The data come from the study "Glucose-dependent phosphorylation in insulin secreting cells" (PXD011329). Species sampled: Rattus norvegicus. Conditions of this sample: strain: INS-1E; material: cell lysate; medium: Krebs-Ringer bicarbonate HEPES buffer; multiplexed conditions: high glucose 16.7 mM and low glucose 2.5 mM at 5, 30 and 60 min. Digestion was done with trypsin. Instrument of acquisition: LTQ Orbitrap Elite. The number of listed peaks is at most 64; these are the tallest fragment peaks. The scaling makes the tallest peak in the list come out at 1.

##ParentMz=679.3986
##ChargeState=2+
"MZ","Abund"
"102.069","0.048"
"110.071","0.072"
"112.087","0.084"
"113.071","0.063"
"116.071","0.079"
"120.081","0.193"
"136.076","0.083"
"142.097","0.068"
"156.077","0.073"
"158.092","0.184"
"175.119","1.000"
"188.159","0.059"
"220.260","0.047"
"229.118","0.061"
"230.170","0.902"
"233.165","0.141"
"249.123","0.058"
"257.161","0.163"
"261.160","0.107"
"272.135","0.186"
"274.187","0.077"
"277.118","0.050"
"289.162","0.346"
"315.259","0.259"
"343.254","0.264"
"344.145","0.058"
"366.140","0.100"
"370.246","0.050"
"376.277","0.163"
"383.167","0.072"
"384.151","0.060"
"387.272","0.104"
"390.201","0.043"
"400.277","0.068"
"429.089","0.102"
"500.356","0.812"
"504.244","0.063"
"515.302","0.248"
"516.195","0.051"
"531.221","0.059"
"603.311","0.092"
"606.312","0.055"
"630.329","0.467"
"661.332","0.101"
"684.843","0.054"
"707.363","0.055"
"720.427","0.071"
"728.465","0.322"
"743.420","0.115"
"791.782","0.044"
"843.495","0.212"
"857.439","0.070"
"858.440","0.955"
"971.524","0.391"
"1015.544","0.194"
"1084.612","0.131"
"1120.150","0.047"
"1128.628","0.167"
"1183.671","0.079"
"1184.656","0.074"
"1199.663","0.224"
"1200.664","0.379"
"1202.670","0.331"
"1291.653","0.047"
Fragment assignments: y1 +R = 175.119; y2 +V = 274.187; y3 +I = 387.272; y4 +L = 500.356; y6 +ID = 728.465; y7 +D = 843.495; y9 +GD = 1015.544; b1 +[+229.1629]-L = 343.254; b2 +G = 400.277; b3 +D = 515.302; b4 +D = 630.329; b5 +I = 743.420; b6 +D = 858.440; b7 +L = 971.524; b8 +I = 1084.612; b9 +V = 1183.671; y1-NH3 = 158.092; y2-NH3 = 257.161; y3-NH3 = 370.246; a1 = 315.259; internal-DI = 229.118; internal-DDI = 344.145; immonium R-NH3 = 112.087; tag ion = 230.170
Interpretation: [+229.1629]-LGDDIDLIVR (confident, 99%)
Formula: C57[13C]4H105N14[15N]O19
Calculated monoisotopic mass: 1356.7816 Da
Error: +0.8 ppm
Explained intensity: 63%
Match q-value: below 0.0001
Residues whose order the peaks leave open: none